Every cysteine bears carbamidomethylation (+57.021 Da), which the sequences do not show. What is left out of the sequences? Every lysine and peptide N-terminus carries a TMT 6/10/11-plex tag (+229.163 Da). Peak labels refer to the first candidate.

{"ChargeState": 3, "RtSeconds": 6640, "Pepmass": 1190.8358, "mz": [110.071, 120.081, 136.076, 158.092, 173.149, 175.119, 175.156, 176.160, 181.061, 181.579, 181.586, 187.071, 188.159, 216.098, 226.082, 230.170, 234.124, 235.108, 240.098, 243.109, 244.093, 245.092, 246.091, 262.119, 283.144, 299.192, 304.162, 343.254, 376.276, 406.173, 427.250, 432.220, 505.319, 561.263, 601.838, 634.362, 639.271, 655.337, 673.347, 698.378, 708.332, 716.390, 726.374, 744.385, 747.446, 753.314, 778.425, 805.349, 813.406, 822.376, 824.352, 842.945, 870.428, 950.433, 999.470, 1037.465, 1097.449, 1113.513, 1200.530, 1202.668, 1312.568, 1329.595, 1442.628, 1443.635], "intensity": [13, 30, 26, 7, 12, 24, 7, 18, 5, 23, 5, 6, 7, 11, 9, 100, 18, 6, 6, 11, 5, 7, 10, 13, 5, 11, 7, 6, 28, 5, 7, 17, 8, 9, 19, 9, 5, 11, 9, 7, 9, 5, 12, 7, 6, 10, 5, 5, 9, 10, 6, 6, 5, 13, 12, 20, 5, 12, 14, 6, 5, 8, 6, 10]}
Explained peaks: 175.119 (y1), 304.162 (y2), 432.220 (y3), 561.263 (y4), 708.332 (y5), 822.376 (y6), 950.433 (y8), 1037.465 (y9), 1200.530 (y10), 1442.628 (y12), 639.271 (b3), 753.314 (b4), 824.352 (b5), 1097.449 (b8), 158.092 (y1-NH3), 805.349 (y6-NH3), 427.250 (b2-H3PO4), 655.337 (b4-H3PO4), 726.374 (b5-H3PO4), 813.406 (b6-H3PO4), 870.428 (b7-H3PO4), 999.470 (b8-H3PO4), 1113.513 (b9-H3PO4), 216.098 (int(ASG)), 243.109 (int(GAN)), 406.173 (int(YNQ)), 120.081 (immonium F), 136.076 (immonium Y), 230.170 (intact tag), 1443.635 (y12 13C)
Ranked matches:
1. S[+79.9663]QNNASGENFSQMNFYNQYSGANFEQER, probability 99%
Formula: C145[13C]4H214N42[15N]O56PS
Calculated mass: 3569.4782 Da
Precursor mass error: +2.1 ppm
Cleavages seen: 14 of 27
Source protein: Inner membrane complex protein 1c, putative (PF3D7_1003600, Q8IK01)
Position in protein: 220-247
Species: Plasmodium falciparum
Observed mass: 3569.486 Da
Stretches of unproven order: S1-N3, S6-E8, N9-Y16, N17-Q18, G21-A22

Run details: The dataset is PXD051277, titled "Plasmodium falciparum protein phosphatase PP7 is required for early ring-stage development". Organism of origin: Plasmodium falciparum 3D7. Sample details: strain: 3D7 DiCre PP7-HA:loxP; material: schizonts (saponin-lysed parasite pellet); medium: RPMI 1640 with Albumax II in human erythrocytes; extract: SMOAC phosphopeptide enrichment, basic reversed-phase fractionation; tmt channels: vehicle (DMSO) vs rapamycin-induced PP7 disruption, 5 each; fraction: fraction 4. The digesting enzyme was trypsin. The instrument was Orbitrap Eclipse, and the fragmentation method was HCD.